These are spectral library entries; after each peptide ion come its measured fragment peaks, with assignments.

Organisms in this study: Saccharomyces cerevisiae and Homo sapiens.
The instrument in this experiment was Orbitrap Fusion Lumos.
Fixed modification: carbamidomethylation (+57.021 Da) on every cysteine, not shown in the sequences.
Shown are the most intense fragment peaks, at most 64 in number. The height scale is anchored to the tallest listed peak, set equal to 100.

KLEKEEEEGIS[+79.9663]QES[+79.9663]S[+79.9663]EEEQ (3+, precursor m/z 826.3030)
(175.1193;13);
(178.2755;30);
(213.0872;10);
(223.0717;19);
(240.0985;31);
(240.1349;13);
(241.0824;86);
(242.1871;10) <b2>;
(258.1091;100) <y2-H2O>;
(259.0931;32) <y2-NH3>;
(276.1199;19) <y2>;
(352.1148;12);
(369.1414;16);
(371.2301;19) <b3>;
(379.1261;23);
(387.1510;12) <y3-H2O>;
(397.1364;22);
(497.2363;13);
(499.3256;18) <b4>;
(508.1689;21);
(508.2513;12) <b8^2>;
(526.1794;14);
(571.3573;10);
(579.3108;16);
(584.3776;16);
(610.3583;15) <b5-H2O>;
(628.3696;10) <b5>;
(636.3279;11);
(636.6213;10);
(653.3984;11);
(691.8458;19) <b12-H3PO4^2>;
(705.3791;10);
(710.3221;14);
(747.3602;14);
(756.3648;26) <b13-H3PO4^2>;
(756.8671;30) <b13-H3PO4^2 isotope>;
(757.4094;16) <b6>;
(777.8602;17);
(790.8795;11);
(805.3608;16) <b13^2>;
(816.8795;17);
(821.2324;11);
(868.4435;10) <b7-H2O>;
(880.9026;17);
(886.4524;26) <b7>;
(889.9101;28);
(938.8956;13);
(945.4266;22);
(954.4311;47);
(995.4028;11);
(997.4832;10) <b8-H2O>;
(1003.4214;33);
(1004.9533;10);
(1009.9470;17);
(1010.4481;26);
(1015.4979;40) <b8>;
(1018.9530;31);
(1052.9141;11);
(1068.4332;12);
(1072.5177;29) <b9>;
(1185.6016;36) <b10>;
(1254.6261;13) <b11-H3PO4>;
(1382.6775;15) <b12-H3PO4>;
(1511.7314;21) <b13-H3PO4>
ID confidence: very strong

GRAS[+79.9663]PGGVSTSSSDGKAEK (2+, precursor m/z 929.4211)
(151.0481;2);
(152.0572;6);
(175.1192;3);
(185.4420;3);
(186.1236;5) <int(GK)>;
(205.2155;3);
(212.8472;3);
(233.9277;3);
(246.1808;3);
(254.6171;3);
(275.2095;3);
(307.1678;4);
(347.1931;12) <y3>;
(354.1893;39) <b4-H3PO4>;
(368.4998;3);
(452.1669;5) <b4>;
(500.3561;3);
(529.4178;4);
(532.3110;17) <y5>;
(536.0516;3);
(539.3059;3);
(553.6105;3);
(604.2957;4);
(665.2372;4);
(689.0723;3);
(724.3793;3);
(724.8509;4);
(733.8526;6);
(742.8581;12) <b17-H3PO4^2>;
(762.3322;7) <b8>;
(791.8530;5) <b17^2>;
(798.8761;3);
(807.3807;13) <b18-H3PO4^2>;
(810.8504;3);
(816.3871;6);
(816.8871;6);
(831.3765;5);
(831.4648;15);
(839.7858;4);
(856.8696;5);
(862.4220;4);
(862.9158;4);
(871.4266;14);
(871.9264;22);
(880.4333;100) <parent-H3PO4^2>;
(880.7881;6);
(889.4414;15);
(908.4444;4) <y9>;
(920.4196;8) <parent-H2O^2>;
(1096.5117;6) <y11>;
(1106.4618;4) <b12-H2O>;
(1131.3770;5);
(1149.4073;4);
(1224.0391;4);
(1228.5592;13) <b14-H3PO4>;
(1252.6071;4) <y13>;
(1285.5747;5) <b15-H3PO4>;
(1326.5201;4) <b14>;
(1388.6694;5) <y15-H2O>;
(1406.6776;22) <y15>;
(1568.7065;4);
(1841.2831;3);
(1851.2965;3)
ID confidence: very strong

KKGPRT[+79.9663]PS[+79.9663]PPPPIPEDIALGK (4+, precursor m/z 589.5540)
(183.1494;4);
(195.1138;3) <int(PP)>;
(199.1081;5) <int(PE-CO)>;
(204.1346;4) <y2>;
(227.1032;6) <int(PE)>;
(300.1557;3) <int(DIA)>;
(317.2191;5) <y3>;
(337.8440;6);
(342.1303;12) <int(PED)>;
(360.8642;3);
(370.1947;15);
(388.2565;10) <y4>;
(393.5223;28);
(402.5457;12);
(402.8538;40) <b10^3>;
(421.7358;64) <y8^2>;
(425.8736;9);
(434.8967;7);
(435.2043;18) <b11^3>;
(455.2155;5) <int(IPED)>;
(457.7351;10) <b8-H3PO4^2>;
(467.5563;8) <b12^3>;
(467.8905;8) <b12^3 isotope>;
(474.3101;2);
(501.3406;5) <y5>;
(502.3035;4) <int(PPPPI)>;
(505.8009;3);
(506.2622;19) <b9-H3PO4^2>;
(506.7244;3) <b8^2>;
(526.2526;12) <int(PEDIA)>;
(539.7285;2);
(554.7896;16) <b10-H3PO4^2>;
(555.2511;15) <b9^2>;
(561.3095;3);
(562.2675;2);
(563.3323;13);
(572.2830;3);
(603.3155;9) <b11-H3PO4^2>;
(603.7777;47) <b10^2>;
(611.3401;4);
(616.3687;15) <y6>;
(639.3362;5) <int(PEDIAL)>;
(651.8391;4) <b12-H3PO4^2>;
(652.3036;11) <b11^2>;
(659.3956;4);
(659.8978;5);
(668.4002;5);
(668.9016;5);
(693.8314;2);
(694.3859;6);
(699.8783;2);
(700.8275;4) <b12^2>;
(708.3832;19) <b13-H3PO4^2>;
(717.3881;3);
(743.3765;5);
(745.4107;14) <y7>;
(750.4361;3);
(757.3713;11) <b13^2>;
(757.8733;14) <b13^2 isotope>;
(806.4385;3);
(824.4543;3) <y8-H2O>;
(842.4633;100) <y8>;
(914.4643;5) <b8-H3PO4>;
(970.5580;3)
ID confidence: very strong

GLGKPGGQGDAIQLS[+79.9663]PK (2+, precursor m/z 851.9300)
(139.1533;6);
(141.1025;10);
(144.3006;7);
(147.1133;14) <y1>;
(152.0574;6);
(167.0820;12);
(168.0656;8);
(171.1130;7) <b2>;
(175.1194;24);
(178.0811;6);
(178.2777;13);
(181.3624;7);
(185.0929;9);
(186.1243;100);
(197.1292;8);
(201.1236;7);
(204.0876;12);
(212.2135;7);
(213.0877;9);
(225.0971;6);
(226.1191;7);
(226.1561;12) <y2-H2O>;
(230.1142;7);
(230.8336;7);
(240.1355;10);
(244.1663;25) <y2>;
(258.1092;9);
(258.1455;10);
(272.1724;10);
(324.1539;8);
(338.2200;16) <b4-H2O>;
(373.1926;8);
(458.2749;12);
(462.2369;9);
(497.8029;8);
(559.1308;10);
(625.3337;14) <y13-H3PO4^2>;
(674.3203;13) <y13^2>;
(689.3840;9) <y14-H3PO4^2>;
(738.4500;9) <y7-H3PO4>;
(754.4673;36);
(802.9448;35) <parent-H3PO4^2>;
(963.4647;14);
(1008.4813;11) <y9>;
(1063.4585;10);
(1179.6111;9) <b13>;
(1249.6556;74) <y13-H3PO4>;
(1347.6393;34) <y13>
ID confidence: very strong